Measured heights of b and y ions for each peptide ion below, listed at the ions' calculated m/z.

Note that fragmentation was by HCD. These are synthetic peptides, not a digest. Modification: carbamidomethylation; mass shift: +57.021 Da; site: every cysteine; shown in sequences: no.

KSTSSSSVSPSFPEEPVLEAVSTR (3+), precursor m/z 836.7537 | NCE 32
175.119 7 y1
276.167 3 y2
363.199 13 y3
404.214 1 b4
426.209 4 b9(2+)
462.267 9 y4
486.280 18 y9(2+)
491.246 2 b5
518.251 2 b11(2+)
533.304 24 y5
550.801 1 y10(2+)
578.278 3 b6
591.786 1 b12(2+)
640.312 2 b13(2+)
662.347 31 y6
663.849 26 y12(2+)
665.310 5 b7
737.383 6 y13(2+)
764.378 19 b8
769.354 2 b15(2+)
775.431 31 y7
829.425 2 y15(2+)
851.411 25 b9
874.499 11 y8
948.463 1 b10
971.552 100 y9
1035.495 13 b11
1100.595 16 y10
1182.564 25 b12
1229.637 9 y11
1326.690 28 y12
1537.702 1 b15

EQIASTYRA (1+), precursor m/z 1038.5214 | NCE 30
258.108 57 b2
371.193 36 b3
409.219 19 y3
442.230 34 b4
668.336 14 y6
909.479 100 y8
949.474 61 b8

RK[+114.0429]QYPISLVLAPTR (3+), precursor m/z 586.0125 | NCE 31
175.119 5 y1
328.708 1 y6(2+)
345.688 6 b4(2+)
373.219 25 y3
394.214 26 b5(2+)
444.257 46 y4
450.756 14 b6(2+)
494.272 18 b7(2+)
527.305 4 b3
550.814 21 b8(2+)
557.341 100 y5
600.348 12 b9(2+)
656.409 49 y6
656.890 3 b10(2+)
690.368 32 b4
769.493 17 y7
856.525 60 y8
900.505 11 b6
987.537 8 b7
1066.662 4 y10
1100.621 10 b8
1199.690 2 b9

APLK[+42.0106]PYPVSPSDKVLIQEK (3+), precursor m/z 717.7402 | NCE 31
147.113 8 y1
169.097 16 b2
276.155 9 y2
282.181 10 b3
404.214 10 y3
405.231 8 b7(2+)
429.276 5 y7(2+)
452.287 49 b4
498.282 3 b9(2+)
517.298 12 y4
530.306 3 y9(2+)
549.340 3 b5
578.832 33 y10(2+)
622.348 33 y11(2+)
630.382 16 y5
671.882 1 y12(2+)
712.403 51 b6
720.409 100 y13(2+)
729.451 14 y6
761.419 3 b14(2+)
801.940 22 y14(2+)
850.467 72 y15(2+)
857.545 9 y7
908.524 10 b8
935.520 20 y16(2+)
972.572 7 y8
992.062 3 y17(2+)
995.556 9 b9
1059.604 7 y9
1156.657 38 y10
1243.689 25 y11
1294.668 1 b12
1342.758 6 y12
1422.763 1 b13
1439.810 17 y13
1699.927 2 y15

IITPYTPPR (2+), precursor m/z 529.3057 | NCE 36
175.119 9 y1
227.175 47 b2
272.172 3 y2
328.223 8 b3
365.698 30 y6(2+)
369.224 37 y3
416.222 8 y7(2+)
470.272 38 y4
633.336 39 y5
730.388 100 y6
831.436 52 y7
944.520 5 y8

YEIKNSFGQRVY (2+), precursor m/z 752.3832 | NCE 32
182.081 12 y1
293.113 92 b2
406.197 8 b3
437.251 6 y3
534.292 2 b4
549.788 41 y9(2+)
565.309 3 y4
606.330 27 y10(2+)
622.331 27 y5
648.335 13 b5
661.846 12 b11(2+)
670.852 9 y11(2+)
735.367 4 b6
769.399 20 y6
856.431 46 y7
882.436 2 b7
970.474 100 y8
1098.569 44 y9
1211.653 19 y10

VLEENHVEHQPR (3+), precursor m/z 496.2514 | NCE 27
213.160 12 b2
272.172 4 y2
400.230 2 y3
451.733 3 y7(2+)
508.755 7 y8(2+)
537.289 4 y4
573.276 11 y9(2+)
637.797 100 y10(2+)
666.332 6 y5
694.339 56 y11(2+)
722.347 1 b6
765.400 3 y6

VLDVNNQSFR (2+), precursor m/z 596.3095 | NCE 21
175.119 6 y1
213.160 50 b2
322.187 6 y2
328.187 33 b3
409.219 14 y3
427.255 14 b4
490.233 14 y8(2+)
537.278 8 y4
541.298 6 b5
546.775 19 y9(2+)
651.321 17 y5
765.364 50 y6
783.400 3 b7
864.432 19 y7
979.459 100 y8
1092.543 6 y9

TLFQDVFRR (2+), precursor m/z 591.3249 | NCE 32
175.119 99 y1
215.139 87 b2
289.182 54 y4(2+)
346.696 11 y5(2+)
362.207 13 b3
410.725 15 y6(2+)
478.288 9 y3
484.259 100 y7(2+)
540.801 32 y8(2+)
577.357 56 y4
605.293 14 b5
692.384 17 y5
820.442 18 y6
967.511 34 y7
1007.531 32 b8

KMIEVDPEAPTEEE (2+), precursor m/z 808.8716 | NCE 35
148.060 48 y1
260.143 7 b2
277.103 21 y2
373.227 20 b3
406.146 8 y3
407.212 3 b7(2+)
471.734 3 b8(2+)
502.269 18 b4
507.193 8 y4
601.338 43 b5
604.246 100 y5
675.283 17 y6
716.365 87 b6
813.417 5 b7
901.379 9 y8
942.460 33 b8
1013.497 85 b9
1211.598 5 b11
1340.640 3 b12

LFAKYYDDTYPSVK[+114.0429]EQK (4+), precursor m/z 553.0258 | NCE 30
147.113 10 y1
261.160 17 b2
275.171 8 y2
323.680 3 y4(2+)
332.197 3 b3
373.214 4 y5(2+)
404.214 8 y3
451.226 3 b7(2+)
460.292 2 b4
465.256 100 y7(2+)
508.740 2 b8(2+)
546.788 10 y8(2+)
559.264 8 b9(2+)
623.355 3 b5
646.352 40 y4
650.314 2 y15(3+)
699.337 3 y16(3+)
745.420 17 y5
832.452 23 y6
875.402 1 y13(2+)
929.505 65 y7
1016.472 5 b8
1092.568 2 y8
1117.520 12 b9
1280.583 4 b10